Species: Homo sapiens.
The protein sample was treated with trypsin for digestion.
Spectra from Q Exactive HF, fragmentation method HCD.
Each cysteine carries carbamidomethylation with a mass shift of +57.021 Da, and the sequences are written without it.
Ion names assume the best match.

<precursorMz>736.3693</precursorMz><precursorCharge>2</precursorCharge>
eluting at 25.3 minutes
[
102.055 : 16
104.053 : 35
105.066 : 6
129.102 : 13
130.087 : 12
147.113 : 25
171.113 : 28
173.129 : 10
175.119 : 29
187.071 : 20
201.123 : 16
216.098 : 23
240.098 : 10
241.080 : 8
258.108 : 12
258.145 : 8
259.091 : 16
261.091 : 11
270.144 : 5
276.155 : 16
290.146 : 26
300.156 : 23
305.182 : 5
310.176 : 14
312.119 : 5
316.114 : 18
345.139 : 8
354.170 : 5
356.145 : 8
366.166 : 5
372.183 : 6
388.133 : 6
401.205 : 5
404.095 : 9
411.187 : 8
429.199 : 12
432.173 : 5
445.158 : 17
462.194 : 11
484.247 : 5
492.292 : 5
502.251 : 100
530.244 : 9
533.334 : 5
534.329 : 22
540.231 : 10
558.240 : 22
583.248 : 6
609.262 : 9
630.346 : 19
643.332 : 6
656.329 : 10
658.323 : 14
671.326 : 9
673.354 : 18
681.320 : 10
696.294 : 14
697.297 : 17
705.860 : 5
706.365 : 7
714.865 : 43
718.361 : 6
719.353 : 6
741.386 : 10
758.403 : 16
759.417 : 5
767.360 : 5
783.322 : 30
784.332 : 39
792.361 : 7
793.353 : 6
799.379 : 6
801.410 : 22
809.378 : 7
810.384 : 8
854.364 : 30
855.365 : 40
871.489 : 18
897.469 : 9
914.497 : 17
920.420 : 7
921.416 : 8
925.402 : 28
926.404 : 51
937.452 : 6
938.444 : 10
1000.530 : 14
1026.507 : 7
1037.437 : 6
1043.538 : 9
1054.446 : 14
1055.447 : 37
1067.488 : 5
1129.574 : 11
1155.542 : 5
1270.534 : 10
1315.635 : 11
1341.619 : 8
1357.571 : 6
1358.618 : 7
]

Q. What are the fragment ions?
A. 102.055 Imm-E, 129.102 y1-H2O, 130.087 y1-NH3, 147.113 y1, 171.113 b2, 258.145 y2-H2O, 276.155 y2, 300.156 b3, 316.114 internal-GEE, 356.145 internal-PEE, 388.133 internal-EEE, 401.205 y6++, 411.187 b4-H2O, 429.199 b4, 445.158 internal-GEEE, 502.251 y4, 530.244 a5, 540.231 b5-H2O, 558.240 b5, 643.332 a6, 656.329 y5-NH3, 671.326 b6, 673.354 y5, 799.379 b7, 801.410 y6, 897.469 y7-NH3, 914.497 y7, 1026.507 y8-NH3, 1043.538 y8, 1155.542 y9-NH3, 1341.619 y11-NH3

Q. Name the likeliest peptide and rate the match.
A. IGEEEIQK[+43.0058]PEEK
Match probability: 0.90
Other possibilities: n/a

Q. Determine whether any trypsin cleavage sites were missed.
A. No site was missed.

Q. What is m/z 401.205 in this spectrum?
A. The peak at m/z 401.205 belongs to y6++, i.e. the last 6 residues (QKPEEK), charge 2+.